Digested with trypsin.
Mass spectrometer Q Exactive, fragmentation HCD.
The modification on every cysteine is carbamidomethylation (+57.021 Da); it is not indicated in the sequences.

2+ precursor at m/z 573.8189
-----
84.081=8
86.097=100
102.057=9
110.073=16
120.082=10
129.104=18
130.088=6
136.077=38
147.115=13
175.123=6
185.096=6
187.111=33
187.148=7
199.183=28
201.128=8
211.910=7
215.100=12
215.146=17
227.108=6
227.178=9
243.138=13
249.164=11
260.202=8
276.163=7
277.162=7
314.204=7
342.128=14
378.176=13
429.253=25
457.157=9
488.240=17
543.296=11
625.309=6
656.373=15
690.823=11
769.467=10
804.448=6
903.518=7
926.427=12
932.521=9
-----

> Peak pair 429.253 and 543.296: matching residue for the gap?
They sit 114.043 apart, and that matches asparagine (N) (residue mass 114.043).

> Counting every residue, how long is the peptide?
Residue count: 10.

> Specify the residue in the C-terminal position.
K = lysine.

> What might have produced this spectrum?
DVYLINPQGK
Est. probability: 99%
Also possible: nothing close

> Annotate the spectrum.
y1 +K 147.115; y4 +PQG 429.253; y5 +N 543.296; y6 +I 656.373; y7 +L 769.467; y8 +Y 932.521; b2 +DV 215.100; b3 +Y 378.176; y1-H2O 129.104; y1-NH3 130.088; a2 187.111; int. LI-CO 199.183; int. LI 227.178; Imm-K-NH3 84.081; Imm-L/I 86.097; Imm-Y 136.077